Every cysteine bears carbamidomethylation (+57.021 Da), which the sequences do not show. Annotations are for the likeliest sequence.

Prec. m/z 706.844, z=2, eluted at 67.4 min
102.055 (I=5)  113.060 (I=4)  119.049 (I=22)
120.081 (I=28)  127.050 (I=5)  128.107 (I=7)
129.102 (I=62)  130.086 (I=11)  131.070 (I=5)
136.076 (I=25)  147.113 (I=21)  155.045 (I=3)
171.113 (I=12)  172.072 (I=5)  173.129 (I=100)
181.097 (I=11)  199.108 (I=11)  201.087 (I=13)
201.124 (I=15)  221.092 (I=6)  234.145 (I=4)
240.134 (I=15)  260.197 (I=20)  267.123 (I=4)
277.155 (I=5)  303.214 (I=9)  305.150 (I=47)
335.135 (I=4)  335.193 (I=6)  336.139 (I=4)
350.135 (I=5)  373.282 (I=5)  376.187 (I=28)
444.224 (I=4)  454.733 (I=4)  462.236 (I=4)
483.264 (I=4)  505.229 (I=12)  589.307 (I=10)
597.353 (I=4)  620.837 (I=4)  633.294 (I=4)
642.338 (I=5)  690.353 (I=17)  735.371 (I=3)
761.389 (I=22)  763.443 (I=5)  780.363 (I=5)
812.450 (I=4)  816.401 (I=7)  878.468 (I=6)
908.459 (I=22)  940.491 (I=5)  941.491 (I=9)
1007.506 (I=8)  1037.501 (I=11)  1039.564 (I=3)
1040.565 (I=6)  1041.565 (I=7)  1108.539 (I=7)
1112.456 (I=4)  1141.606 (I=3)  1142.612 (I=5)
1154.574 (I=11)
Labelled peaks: 147.11 = y1 +K, 303.21 = y2 +R, 589.31 = y5 +GND, 690.35 = y6 +T, 761.39 = y7 +A, 908.46 = y8 +F, 454.73 = y8++, 1037.50 = y9 +E, 1108.54 = y10 +A, 305.15 = b2 +(fo)-YL, 376.19 = b3 +A, 505.23 = b4 +E, 129.10 = y1-H2O, 130.09 = y1-NH3, 277.16 = a2, 102.06 = Imm-E, 120.08 = Imm-F, 136.08 = Imm-Y
Likeliest peptide: (fo)-YLAEFATGNDRK [85%]; else none of these [15%]
Mods: formylation on the N-terminus; Chemical formula: C62H93N17O21; Backbone bonds with an ion: 8 of 11; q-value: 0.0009; Protein match: 14-3-3 protein epsilon (YWHAE, P62258); Residues: 131-142; Species: Homo sapiens; Stretches of unproven order: Y1-L2, G8-D10

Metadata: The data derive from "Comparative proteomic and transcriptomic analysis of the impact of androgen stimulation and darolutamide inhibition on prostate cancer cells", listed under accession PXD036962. In terms of species, the sample is from Homo sapiens. Conditions of this sample: strain: VCaP; material: prostate cancer cell line. Enzymatic digestion was performed using trypsin. The mass spectrometer used was Q Exactive Plus, with HCD as the fragmentation method.